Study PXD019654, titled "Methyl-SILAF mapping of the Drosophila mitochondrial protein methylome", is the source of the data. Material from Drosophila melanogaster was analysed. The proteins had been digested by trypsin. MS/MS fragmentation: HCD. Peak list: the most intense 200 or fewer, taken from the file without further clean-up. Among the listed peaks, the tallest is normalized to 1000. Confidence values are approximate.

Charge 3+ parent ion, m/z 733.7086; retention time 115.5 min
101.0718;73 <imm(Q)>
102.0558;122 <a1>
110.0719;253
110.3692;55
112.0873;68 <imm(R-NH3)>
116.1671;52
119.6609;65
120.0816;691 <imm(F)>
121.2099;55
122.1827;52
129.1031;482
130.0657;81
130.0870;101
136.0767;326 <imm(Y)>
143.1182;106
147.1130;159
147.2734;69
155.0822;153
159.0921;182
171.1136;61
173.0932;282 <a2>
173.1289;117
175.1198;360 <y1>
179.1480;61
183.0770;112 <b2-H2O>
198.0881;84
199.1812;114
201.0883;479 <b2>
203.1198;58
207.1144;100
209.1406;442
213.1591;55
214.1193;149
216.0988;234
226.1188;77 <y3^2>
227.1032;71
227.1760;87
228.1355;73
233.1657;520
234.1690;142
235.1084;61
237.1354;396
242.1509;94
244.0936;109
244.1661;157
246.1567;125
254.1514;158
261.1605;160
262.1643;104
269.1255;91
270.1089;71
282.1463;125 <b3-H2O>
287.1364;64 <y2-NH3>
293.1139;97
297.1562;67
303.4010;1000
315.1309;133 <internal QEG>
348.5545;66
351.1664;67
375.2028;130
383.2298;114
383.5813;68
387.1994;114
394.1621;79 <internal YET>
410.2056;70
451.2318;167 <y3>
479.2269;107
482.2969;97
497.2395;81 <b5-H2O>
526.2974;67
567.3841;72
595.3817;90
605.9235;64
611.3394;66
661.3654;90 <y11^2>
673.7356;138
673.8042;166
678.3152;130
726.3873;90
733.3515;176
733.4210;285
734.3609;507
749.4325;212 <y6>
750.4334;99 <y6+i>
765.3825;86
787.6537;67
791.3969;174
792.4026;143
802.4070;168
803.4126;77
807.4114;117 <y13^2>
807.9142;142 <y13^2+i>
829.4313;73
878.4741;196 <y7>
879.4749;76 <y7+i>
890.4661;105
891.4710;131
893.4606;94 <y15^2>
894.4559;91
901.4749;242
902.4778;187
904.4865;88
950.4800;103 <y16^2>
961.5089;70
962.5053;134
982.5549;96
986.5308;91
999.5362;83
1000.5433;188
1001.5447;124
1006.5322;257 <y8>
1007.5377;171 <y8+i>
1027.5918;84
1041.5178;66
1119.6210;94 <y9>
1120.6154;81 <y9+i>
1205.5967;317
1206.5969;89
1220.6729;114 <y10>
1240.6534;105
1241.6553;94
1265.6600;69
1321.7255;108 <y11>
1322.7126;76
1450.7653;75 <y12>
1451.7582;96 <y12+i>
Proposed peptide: EAVNTAYETTLQEGLKFER
Probability: 99%
Other possibilities: n/a
Chemical formula: C96H151N25O34
Calculated monoisotopic mass: 2198.0855 Da
Intensity explained: 29%
Bond coverage: 13 of 18
From protein: Probable enoyl-CoA hydratase, mitochondrial (Echs1, Q7JR58)
Residues: 247-265
Taxon: Drosophila melanogaster
Measured neutral mass: 2198.104 Da
Residues the ladder does not order: E1-A2, T5-A6, G14-K16, F17-E18